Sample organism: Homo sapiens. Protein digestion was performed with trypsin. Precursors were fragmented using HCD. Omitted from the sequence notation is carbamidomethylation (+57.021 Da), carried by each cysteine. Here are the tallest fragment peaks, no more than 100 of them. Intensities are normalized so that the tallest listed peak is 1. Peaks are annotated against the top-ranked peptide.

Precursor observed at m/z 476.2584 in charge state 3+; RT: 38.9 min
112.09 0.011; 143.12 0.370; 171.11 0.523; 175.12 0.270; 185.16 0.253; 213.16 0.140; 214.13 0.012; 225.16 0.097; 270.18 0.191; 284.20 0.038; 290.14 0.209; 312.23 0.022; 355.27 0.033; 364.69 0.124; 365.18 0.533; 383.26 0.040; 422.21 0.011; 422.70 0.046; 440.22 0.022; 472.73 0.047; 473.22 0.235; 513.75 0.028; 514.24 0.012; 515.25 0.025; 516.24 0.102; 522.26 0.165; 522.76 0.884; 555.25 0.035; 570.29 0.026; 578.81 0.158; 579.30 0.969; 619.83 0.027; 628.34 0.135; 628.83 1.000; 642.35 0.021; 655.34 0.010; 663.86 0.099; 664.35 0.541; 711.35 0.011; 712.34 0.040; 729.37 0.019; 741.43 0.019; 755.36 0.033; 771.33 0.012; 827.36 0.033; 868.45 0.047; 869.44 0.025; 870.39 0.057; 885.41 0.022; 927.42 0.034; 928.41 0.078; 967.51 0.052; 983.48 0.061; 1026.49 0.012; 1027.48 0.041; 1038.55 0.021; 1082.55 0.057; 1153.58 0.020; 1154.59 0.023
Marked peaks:
y1 +R 175.12
y2 +D 290.14
y4 +PQ[+0.9840] 516.24
y6 +GR 729.37
y6++ 365.18
y7++ +D 422.70
y8++ +T 473.22
y9++ +V 522.76
y10++ +I 579.30
y11++ +V 628.83
y12++ +A 664.35
b2 +VA 171.11
b3 +V 270.18
b4 +I 383.26
y6-H2O 711.35
y6-NH3 712.34
y7-NH3 827.36
y8-H2O 927.42
y8-NH3 928.41
y9-H2O 1026.49
y9-NH3 1027.48
y9-H2O++ 513.75
y9-NH3++ 514.24
y10-H2O++ 570.29
y11-H2O++ 619.83
y12-H2O++ 655.34
a2 143.12
a4 355.27
internal VI-CO 185.16
internal VI 213.16
internal GR 214.13
internal AVI 284.20
internal VIV 312.23
internal GRPQ[+0.9840] 440.22
R-NH3 immonium 112.09
Candidates:
#1 VAVIVTDGRPQ[+0.9840]DR - 0.99
Chemical formula: C60H103N19O21
Mass error: -3.0 ppm
Matched intensity: 83%
Bond coverage: 10 of 12
Protein match: Matrilin-4 (MATN4, O95460)
Precursor neutral mass: 1425.753 Da